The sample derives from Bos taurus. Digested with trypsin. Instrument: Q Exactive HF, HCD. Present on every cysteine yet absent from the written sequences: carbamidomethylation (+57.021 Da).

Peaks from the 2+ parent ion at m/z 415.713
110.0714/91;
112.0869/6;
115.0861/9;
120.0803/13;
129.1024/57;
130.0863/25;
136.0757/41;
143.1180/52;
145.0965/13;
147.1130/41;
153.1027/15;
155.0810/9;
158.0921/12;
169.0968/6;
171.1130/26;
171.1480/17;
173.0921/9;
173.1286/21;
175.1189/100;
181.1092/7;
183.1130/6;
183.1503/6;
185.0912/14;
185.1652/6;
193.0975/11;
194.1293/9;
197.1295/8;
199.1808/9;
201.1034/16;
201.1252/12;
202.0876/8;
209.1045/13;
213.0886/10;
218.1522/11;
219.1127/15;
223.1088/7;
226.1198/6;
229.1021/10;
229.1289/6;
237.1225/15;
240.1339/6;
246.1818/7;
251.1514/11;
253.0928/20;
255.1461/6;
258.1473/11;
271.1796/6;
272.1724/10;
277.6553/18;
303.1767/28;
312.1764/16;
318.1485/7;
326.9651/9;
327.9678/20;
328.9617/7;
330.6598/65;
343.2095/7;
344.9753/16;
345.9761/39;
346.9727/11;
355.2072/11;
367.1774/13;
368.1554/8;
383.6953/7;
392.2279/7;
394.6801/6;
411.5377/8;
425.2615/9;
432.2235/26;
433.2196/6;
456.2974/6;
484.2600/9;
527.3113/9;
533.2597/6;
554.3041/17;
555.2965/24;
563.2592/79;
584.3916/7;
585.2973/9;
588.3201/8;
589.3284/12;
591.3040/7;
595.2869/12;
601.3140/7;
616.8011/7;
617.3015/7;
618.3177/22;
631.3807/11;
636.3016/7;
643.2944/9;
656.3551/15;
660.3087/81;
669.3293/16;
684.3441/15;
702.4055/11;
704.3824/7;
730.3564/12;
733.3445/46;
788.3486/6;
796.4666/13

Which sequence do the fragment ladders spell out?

In neutral form, the 2+ precursor at m/z 415.713 has a mass of 829.411 Da.

y ions read from the C-terminal end; the starting point is water plus a proton (19.018):
y1 175.1189: +156.1011 = R
y2 303.1767: +128.0578 = Q
y3 432.2235: +129.0468 = E
y4 563.2592: +131.0357 = M
y5 660.3087: +97.0495 = P
Remaining mass between the last y ion and MH+: 170.11 = a gap that fits A + V, or G + L/I (order open)

What the steps support is <gap 170.11>PMEQR; they leave the rest open.

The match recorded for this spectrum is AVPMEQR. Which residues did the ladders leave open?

170.11 Da is AV, whose residues add up to 170.106.
Calculated mass 829.412 Da; observed 829.411 Da.

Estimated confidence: strong
Explained peaks: 175.1189 y1 +R | 303.1767 y2 +Q | 432.2235 y3 +E | 563.2592 y4 +M | 660.3087 y5 +P | 330.6598 y5(2+) | 171.1130 b2 +AV | 158.0921 y1-NH3 | 153.1027 b2-H2O | 143.1180 a2 | 112.0869 R-NH3 immonium